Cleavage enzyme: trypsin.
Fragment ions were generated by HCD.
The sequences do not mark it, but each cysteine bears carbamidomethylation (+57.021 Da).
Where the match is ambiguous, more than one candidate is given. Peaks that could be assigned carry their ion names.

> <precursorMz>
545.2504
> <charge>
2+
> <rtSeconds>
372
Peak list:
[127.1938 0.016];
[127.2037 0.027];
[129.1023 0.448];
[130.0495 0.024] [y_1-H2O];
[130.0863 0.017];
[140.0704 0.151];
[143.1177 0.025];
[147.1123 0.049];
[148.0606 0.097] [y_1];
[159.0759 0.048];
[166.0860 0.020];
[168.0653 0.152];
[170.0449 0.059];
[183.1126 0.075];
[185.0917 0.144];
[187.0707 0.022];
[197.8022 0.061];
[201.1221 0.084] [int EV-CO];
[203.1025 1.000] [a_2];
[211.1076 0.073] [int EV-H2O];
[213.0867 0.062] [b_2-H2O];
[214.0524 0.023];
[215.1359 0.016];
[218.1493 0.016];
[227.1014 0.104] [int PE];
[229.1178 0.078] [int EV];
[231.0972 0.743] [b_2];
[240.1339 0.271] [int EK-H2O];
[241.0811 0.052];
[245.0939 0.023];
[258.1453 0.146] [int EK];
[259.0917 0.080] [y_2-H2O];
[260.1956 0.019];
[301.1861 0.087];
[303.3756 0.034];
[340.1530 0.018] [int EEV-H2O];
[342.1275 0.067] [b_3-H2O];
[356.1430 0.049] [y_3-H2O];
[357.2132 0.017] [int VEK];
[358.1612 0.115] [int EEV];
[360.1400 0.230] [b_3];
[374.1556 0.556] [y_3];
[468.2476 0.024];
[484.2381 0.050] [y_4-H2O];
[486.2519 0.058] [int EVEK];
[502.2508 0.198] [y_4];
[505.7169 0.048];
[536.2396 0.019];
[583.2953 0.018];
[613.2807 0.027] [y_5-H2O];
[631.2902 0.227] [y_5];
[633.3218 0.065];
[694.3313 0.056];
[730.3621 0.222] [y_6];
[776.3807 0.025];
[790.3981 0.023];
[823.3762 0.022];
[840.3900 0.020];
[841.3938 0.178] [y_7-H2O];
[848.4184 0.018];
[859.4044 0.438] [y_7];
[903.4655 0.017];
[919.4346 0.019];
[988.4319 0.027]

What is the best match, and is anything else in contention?
TEEVEKPEE (very high)

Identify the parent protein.
Failed axon connections-like (FAXC, A0A2B4RTU5), residues 21 to 29.